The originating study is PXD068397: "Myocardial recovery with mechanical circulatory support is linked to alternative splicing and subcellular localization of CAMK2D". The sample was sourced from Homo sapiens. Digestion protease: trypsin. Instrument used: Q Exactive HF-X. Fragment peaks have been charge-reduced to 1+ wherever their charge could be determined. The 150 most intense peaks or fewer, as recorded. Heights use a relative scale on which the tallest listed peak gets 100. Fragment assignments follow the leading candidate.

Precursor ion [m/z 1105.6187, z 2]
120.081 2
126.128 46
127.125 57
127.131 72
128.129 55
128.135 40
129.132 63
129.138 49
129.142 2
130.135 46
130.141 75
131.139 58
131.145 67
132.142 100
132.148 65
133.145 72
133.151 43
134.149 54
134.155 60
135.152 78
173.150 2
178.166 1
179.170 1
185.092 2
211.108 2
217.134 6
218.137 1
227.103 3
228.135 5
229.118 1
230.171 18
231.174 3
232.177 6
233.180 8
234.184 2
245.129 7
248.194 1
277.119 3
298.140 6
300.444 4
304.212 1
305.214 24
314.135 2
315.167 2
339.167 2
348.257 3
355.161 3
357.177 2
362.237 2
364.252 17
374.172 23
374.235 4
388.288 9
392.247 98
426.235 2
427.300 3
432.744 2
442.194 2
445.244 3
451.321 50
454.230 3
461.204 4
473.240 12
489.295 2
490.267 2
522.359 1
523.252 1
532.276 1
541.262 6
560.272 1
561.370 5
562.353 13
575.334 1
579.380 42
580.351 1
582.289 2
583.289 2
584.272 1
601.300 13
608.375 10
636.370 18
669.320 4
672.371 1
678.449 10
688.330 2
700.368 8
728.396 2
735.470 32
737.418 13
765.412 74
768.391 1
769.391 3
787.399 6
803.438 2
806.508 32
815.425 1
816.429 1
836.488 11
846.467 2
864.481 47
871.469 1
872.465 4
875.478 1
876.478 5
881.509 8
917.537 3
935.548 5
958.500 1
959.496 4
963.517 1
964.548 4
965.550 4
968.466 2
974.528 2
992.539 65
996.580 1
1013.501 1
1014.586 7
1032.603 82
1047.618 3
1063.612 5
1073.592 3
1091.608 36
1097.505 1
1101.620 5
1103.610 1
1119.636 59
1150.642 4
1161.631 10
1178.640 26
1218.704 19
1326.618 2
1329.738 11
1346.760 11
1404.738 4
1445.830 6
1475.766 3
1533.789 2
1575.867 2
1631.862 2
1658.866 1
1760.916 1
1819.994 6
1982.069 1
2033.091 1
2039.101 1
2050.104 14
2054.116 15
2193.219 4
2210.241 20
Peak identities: Imm-F 120.08, tag reporter 126.13, tag reporter 127.13, tag reporter 127.13, tag reporter 128.13, tag reporter 128.14, tag reporter 129.13, tag reporter 129.14, tag reporter 129.14, tag reporter 130.14, tag reporter 130.14, tag reporter 131.14, tag reporter 131.15, tag reporter 132.14, tag reporter 132.15, tag reporter 133.15, tag reporter 133.15, tag reporter 134.15, tag reporter 134.16, tag reporter 135.15, internal SP 185.09, internal EV-H2O 211.11, internal PF-CO 217.13, internal PF-CO isotope 218.14, internal PE 227.10, internal VQ 228.14, internal EV 229.12, internal PF 245.13, internal FE 277.12, internal PEA 298.14, cleaved tag 305.21, internal SPE 314.14, internal QVS 315.17, internal EVQ-H2O 339.17, internal PEAG 355.16, internal EVQ 357.18, a1 364.25, internal PFE 374.17, b1 392.25, y1 451.32, internal PEAGV 454.23, internal PFEV 473.24, b2 489.30, y2-H2O 561.37, y2-NH3 562.35, y2 579.38, internal PEAGVQ 582.29, internal PFEVQ 601.30, a3 608.38, b3 636.37, y3 678.45, internal PFEVQV 700.37, y4 735.47, a4 737.42, b4 765.41, y5 806.51, a5 836.49, b5-H2O 846.47, b5 864.48, y6-H2O 917.54, y6 935.55, a6 964.55, a6 isotope 965.55, b6-H2O 974.53, b6 992.54, y7-H2O 1014.59, y7 1032.60, a7 1063.61, b7-H2O 1073.59, b7 1091.61, y8-H2O 1101.62, y8 1119.64, a8 1150.64, b8 1178.64, y9 1218.70, y10-NH3 1329.74, y10 1346.76, b10 1404.74, y11 1445.83, b11 1475.77, b13 1631.86, precursor 2210.24
Top hit: (tmtpro)-SPFEVQVSPEAGVQK(tmtpro) (confidence 99%)
Mods: a TMTpro tag on the N-terminus and a TMTpro tag on K15 | Chemical formula: C87[13C]14H162N20[15N]4O30 | Calculated monoisotopic mass: 2209.2240 Da | Error: -0.5 ppm | Matched intensity: 91% | Protein match: Filamin-C (FLNC, Q14315) | Location: 559-573 | Observed mass: 2209.223 Da | Order taken from the database: none